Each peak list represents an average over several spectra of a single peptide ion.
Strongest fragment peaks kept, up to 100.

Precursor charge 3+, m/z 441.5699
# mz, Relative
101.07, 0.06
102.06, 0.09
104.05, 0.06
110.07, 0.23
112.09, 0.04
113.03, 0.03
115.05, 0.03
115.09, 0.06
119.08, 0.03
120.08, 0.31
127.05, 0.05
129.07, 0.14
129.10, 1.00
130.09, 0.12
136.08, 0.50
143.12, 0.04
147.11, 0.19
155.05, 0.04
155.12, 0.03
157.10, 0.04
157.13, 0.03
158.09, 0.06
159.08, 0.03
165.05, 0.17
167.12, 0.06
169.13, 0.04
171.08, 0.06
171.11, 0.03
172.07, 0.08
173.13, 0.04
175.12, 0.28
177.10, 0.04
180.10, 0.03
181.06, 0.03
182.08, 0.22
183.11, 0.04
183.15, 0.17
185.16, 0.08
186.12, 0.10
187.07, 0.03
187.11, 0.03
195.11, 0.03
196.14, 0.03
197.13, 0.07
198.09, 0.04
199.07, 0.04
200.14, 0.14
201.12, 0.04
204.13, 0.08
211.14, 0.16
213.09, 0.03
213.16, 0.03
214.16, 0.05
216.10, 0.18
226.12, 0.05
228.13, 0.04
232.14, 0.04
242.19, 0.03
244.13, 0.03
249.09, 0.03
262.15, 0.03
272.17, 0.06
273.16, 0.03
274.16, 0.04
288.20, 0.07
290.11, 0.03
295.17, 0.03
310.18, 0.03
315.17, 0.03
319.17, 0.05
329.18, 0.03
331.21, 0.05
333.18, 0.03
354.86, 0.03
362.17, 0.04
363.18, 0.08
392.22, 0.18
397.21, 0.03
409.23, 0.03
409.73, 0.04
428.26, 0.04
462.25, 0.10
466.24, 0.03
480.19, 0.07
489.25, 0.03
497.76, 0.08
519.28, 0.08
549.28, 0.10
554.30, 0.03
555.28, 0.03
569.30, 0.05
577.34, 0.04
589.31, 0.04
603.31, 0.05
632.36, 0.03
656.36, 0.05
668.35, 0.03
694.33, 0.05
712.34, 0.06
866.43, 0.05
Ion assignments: y1 +Y 182.08; y2 +L 295.17; y3 +P 392.22; y5 +GK 577.34; y8 +DSS 866.43; y9²⁺ +K 497.76; b2 +TN 216.10; b3 +I 329.18; b9²⁺ 466.24; y9-NH3²⁺ 489.25; b2-H2O 198.09; b2-NH3 199.07; b5-NH3 555.28; Imm-Y 136.08
First choice: TNIKDSSGKPLY, 99%
Calculated mass: 1321.6878 Da | Protein: Phosphate-binding protein PstS (pstS, P0AG82) | Protein positions: 335-346 | Residues the ladder does not order: T1-N2, D5-S7, G8-K9

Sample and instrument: This one is from Escherichia coli. Ions fragmented via HCD.